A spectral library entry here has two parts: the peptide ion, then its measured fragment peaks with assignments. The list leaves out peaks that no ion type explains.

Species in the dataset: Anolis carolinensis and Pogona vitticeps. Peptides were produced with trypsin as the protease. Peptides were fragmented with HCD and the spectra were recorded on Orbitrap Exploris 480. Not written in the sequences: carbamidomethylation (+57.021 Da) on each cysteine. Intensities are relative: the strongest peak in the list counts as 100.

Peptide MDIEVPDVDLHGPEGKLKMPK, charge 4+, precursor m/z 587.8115
880.977:100.0 "y(16)++";
201.124:71.2 "internal DI-CO";
247.075:56.5 "b(2)";
129.103:47.2 "y(1)-H2O";
243.137:46.3 "internal IE";
244.166:35.8 "y(2)";
774.939:34.4 "y(14)++";
832.449:33.6 "y(15)++";
229.119:31.0 "internal DI";
358.162:28.0 "internal DIE";
213.088:21.4 "internal PD";
219.081:20.9 "a(2)";
542.817:20.5 "y(10)++";
360.160:18.4 "b(3)";
677.328:18.2 "internal PDVDLH";
226.156:17.8 "y(2)-H2O";
725.397:17.4 "y(13)++";
375.209:16.2 "y(3)";
215.139:15.3 "internal IE-CO";
611.348:14.7 "y(11)++";
110.072:14.4 "imm(H)";
489.201:13.0 "b(4)";
620.678:13.0 "y(17)+++";
540.270:10.6 "internal PDVDL"
Probability correct: 99%

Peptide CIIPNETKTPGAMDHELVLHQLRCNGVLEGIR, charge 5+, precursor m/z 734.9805
246.128:100.0 "a(2)";
274.123:68.8 "b(2)";
872.120:38.3 "y(23)+++";
939.032:17.9 "y(16)++";
833.454:16.0 "y(14)++ isotope";
905.799:14.6 "y(24)+++";
832.957:14.0 "y(14)++";
882.497:13.6 "y(15)++";
776.911:12.5 "y(13)++ isotope";
387.208:11.8 "b(3)";
743.445:11.5 "y(7)";
776.416:11.3 "y(13)++";
715.397:10.7 "y(18)+++ isotope";
341.147:9.6 "internal PNE";
1003.562:7.7 "y(17)++";
110.072:7.6 "imm(H)";
175.120:7.3 "y(1)";
1307.686:7.3 "y(23)++";
133.044:7.1 "a(1)";
671.338:6.7 "internal PNETKT";
715.057:6.6 "y(18)+++";
570.292:5.9 "internal PNETK";
731.574:5.7 "p-NH3^5";
442.195:5.7 "internal PNET";
948.504:5.3 "y(25)+++";
1072.096:5.1 "y(18)++";
708.388:5.1 "y(12)++ isotope";
345.224:5.1 "y(3)";
707.884:4.7 "y(12)++";
839.764:4.4 "y(22)+++";
1057.538:4.1 "b(9)";
1129.598:3.9 "y(19)++"
Probability correct: 99%

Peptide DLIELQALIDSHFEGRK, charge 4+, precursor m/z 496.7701
201.124:100.0 "a(2)";
544.779:69.3 "y(9)++";
636.841:50.3 "y(11)++";
488.239:45.6 "y(8)++";
229.120:38.8 "b(2)";
430.723:37.1 "y(7)++";
636.350:36.8 "y(5)";
601.321:35.9 "y(10)++";
975.463:29.2 "y(8)";
243.134:29.0 "internal IE";
471.248:28.6 "b(4)";
215.140:26.7 "internal IE-CO";
342.204:19.7 "b(3)";
860.443:17.9 "y(7)";
692.355:15.5 "y(12)-NH3++";
773.405:15.0 "y(6)";
584.333:13.6 "b(5)";
387.208:13.5 "y(6)++";
360.237:12.8 "y(3)";
242.151:11.6 "internal LQ";
185.129:11.2 "internal AL";
157.134:10.8 "internal AL-CO";
1088.547:10.1 "y(9)";
110.072:10.1 "imm(H)";
757.412:9.7 "y(13)++";
313.188:9.5 "internal LQA";
479.231:8.0 "y(8)-H2O++";
225.098:6.3 "internal SH";
353.182:6.3 "internal ELQ-H2O";
225.124:6.0 "internal IE-H2O";
371.195:5.7 "internal ELQ";
627.833:5.3 "y(11)-H2O++";
712.395:5.3 "b(6)";
356.218:5.3 "internal LIE";
700.870:5.1 "y(12)++";
619.325:4.7 "y(5)-NH3";
322.116:4.6 "internal DSH-H2O";
739.893:4.6 "b(13)-NH3++";
821.928:4.0 "y(14)++";
691.863:3.4 "y(12)-H2O++";
535.771:3.3 "y(9)-H2O++";
556.338:3.3 "a(5)";
340.125:3.2 "internal DSH";
1272.665:3.0 "y(11)";
298.216:2.9 "internal ALI"
Probability correct: 99%

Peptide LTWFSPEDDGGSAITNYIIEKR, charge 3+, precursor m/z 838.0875
159.092:100.0 "imm(W)";
939.970:89.7 "y(17)++ isotope";
939.470:67.4 "y(17)++";
983.488:60.6 "y(18)++ isotope";
1036.582:45.4 "y(8)";
982.985:36.4 "y(18)++";
383.209:25.2 "b(3)-H2O";
545.342:18.9 "y(4)";
935.533:18.2 "y(7)";
306.162:17.9 "internal WF-CO";
1149.652:17.3 "y(9)";
303.215:16.7 "y(2)";
175.120:15.0 "y(1)";
120.081:14.7 "imm(F)";
1421.786:14.5 "y(13)";
457.159:14.3 "internal PEDD";
658.430:14.1 "y(5)";
432.259:14.0 "y(3)";
1056.525:14.0 "y(19)++";
187.145:13.7 "a(2)";
1220.719:12.5 "y(10)";
288.135:12.0 "internal TW";
821.498:11.0 "y(6)";
342.132:10.8 "internal PED";
215.140:10.4 "b(2)";
136.076:10.1 "imm(Y)";
930.961:9.8 "y(17)-NH3++";
334.155:9.1 "internal WF";
1307.755:8.7 "y(11)";
826.417:8.3 "y(15)++";
974.481:8.3 "y(18)-NH3++";
227.104:8.2 "internal PE";
1536.805:7.3 "y(14)";
260.140:7.2 "internal TW-CO";
1364.766:7.0 "y(12)";
401.223:6.8 "b(3)";
711.391:6.7 "y(13)++";
1651.840:6.6 "y(15)";
185.092:6.6 "internal SP";
421.186:6.5 "internal WFS";
769.407:6.4 "y(14)++ isotope";
832.420:6.3 "p-NH3+++";
930.456:6.2 "y(17)-H2O++";
973.979:6.2 "y(18)-H2O++";
1019.552:6.2 "y(8)-NH3";
768.909:5.8 "y(14)++";
197.129:5.5 "b(2)-H2O";
199.108:5.2 "internal PE-CO";
617.305:5.0 "b(5)-H2O";
157.098:4.5 "internal SP-CO";
235.109:4.0 "internal FS";
270.124:3.5 "internal TW-H2O";
518.793:3.4 "y(8)++"
Probability correct: 99%